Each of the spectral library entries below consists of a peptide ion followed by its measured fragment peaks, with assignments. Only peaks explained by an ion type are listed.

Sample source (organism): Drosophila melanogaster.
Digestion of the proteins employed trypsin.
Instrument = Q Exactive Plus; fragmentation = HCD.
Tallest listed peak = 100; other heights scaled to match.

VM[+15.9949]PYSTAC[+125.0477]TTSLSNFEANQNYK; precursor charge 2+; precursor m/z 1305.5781
233.129 : 32 <int PY-CO>
247.111 : 70 <b2>
261.124 : 17 <int PY>
310.176 : 11 <y2>
330.145 : 10 <int PYS-H2O>
344.162 : 8 <b3>
348.155 : 26 <int PYS>
408.159 : 9 <int M[+15.9949]PY>
424.219 : 25 <y3>
449.204 : 10 <int PYST>
479.232 : 20 <a4>
507.228 : 24 <b4>
520.241 : 12 <int PYSTA>
535.251 : 6 <y4-NH3>
552.277 : 20 <y4>
594.259 : 10 <b5>
666.322 : 30 <y5>
702.344 : 7 <b7-CH4SO>
737.359 : 48 <y6>
766.343 : 15 <b7>
866.402 : 32 <y7>
994.403 : 8 <b8>
1013.467 : 24 <y8>
1127.510 : 32 <y9>
1132.498 : 10 <b10-CH4SO>
1173.522 : 14 <y20-H2O 2+>
1174.017 : 26 <y20-NH3 2+>
1182.525 : 100 <y20 2+>
1197.523 : 6 <y10-NH3>
1198.525 : 7 <y10-NH3 isotope>
1214.543 : 96 <y10>
1273.582 : 11 <precursor-CH4SO 2+>
1327.632 : 29 <y11>
1414.659 : 50 <y12>
1498.673 : 9 <y13-NH3>
1515.707 : 48 <y13>
1616.753 : 36 <y14>
1844.811 : 62 <y15>
1915.850 : 44 <y16>
2016.889 : 25 <y17>
2103.931 : 44 <y18>
2364.037 : 34 <y20>
Est. probability: 0.99

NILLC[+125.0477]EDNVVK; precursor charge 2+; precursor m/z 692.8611
129.102 : 7 <y1-H2O>
130.086 : 3 <y1-NH3>
147.113 : 6 <y1>
199.181 : 10 <int IL-CO>
200.140 : 100 <a2>
211.108 : 2 <b2-NH3>
227.176 : 6 <int IL>
228.134 : 51 <b2>
246.181 : 3 <y2>
313.223 : 3 <a3>
323.208 : 2 <b3-H2O>
324.193 : 2 <b3-NH3>
341.218 : 27 <b3>
454.303 : 2 <b4>
459.293 : 6 <y4>
466.213 : 2 <y7 2+>
574.321 : 4 <y5>
587.176 : 2 <int C[+125.0477]EDN>
703.363 : 6 <y6>
914.395 : 2 <y7-NH3>
931.419 : 32 <y7>
1044.502 : 36 <y8>
1157.587 : 49 <y9>
Est. probability: 0.99

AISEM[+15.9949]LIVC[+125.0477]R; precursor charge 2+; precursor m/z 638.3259
157.134 : 100 <a2>
175.119 : 15 <y1>
185.129 : 32 <b2>
185.165 : 5 <int IV-CO>
189.087 : 11 <int SE-CO>
201.124 : 4 <int IS>
213.160 : 4 <int IV>
217.082 : 12 <int SE>
254.150 : 6 <b3-H2O>
272.161 : 8 <b3>
364.117 : 10 <int SEM[+15.9949]>
383.192 : 4 <b4-H2O>
403.176 : 18 <y2>
406.229 : 3 <y6-CH4SO 2+>
438.228 : 10 <y6 2+>
477.202 : 8 <int ISEM[+15.9949]>
502.244 : 35 <y3>
514.267 : 10 <y8-CH4SO 2+>
546.264 : 4 <y8 2+>
597.320 : 3 <y4-H2O>
606.328 : 7 <precursor-CH4SO 2+>
615.329 : 37 <y4>
661.323 : 4 <b6>
728.413 : 27 <y5>
811.449 : 14 <y6-CH4SO>
875.449 : 21 <y6>
940.489 : 5 <y7-CH4SO>
1004.490 : 9 <y7>
1027.524 : 41 <y8-CH4SO>
1073.517 : 5 <y8-H2O>
1091.522 : 56 <y8>
Est. probability: 0.99